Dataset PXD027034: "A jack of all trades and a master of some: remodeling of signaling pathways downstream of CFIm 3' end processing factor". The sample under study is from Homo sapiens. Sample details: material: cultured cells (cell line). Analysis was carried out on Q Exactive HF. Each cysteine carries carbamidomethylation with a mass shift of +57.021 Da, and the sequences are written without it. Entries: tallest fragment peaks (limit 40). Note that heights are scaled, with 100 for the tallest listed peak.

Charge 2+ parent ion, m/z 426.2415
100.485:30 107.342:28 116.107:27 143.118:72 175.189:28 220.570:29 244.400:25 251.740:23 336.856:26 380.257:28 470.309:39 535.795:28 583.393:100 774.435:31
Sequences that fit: unknown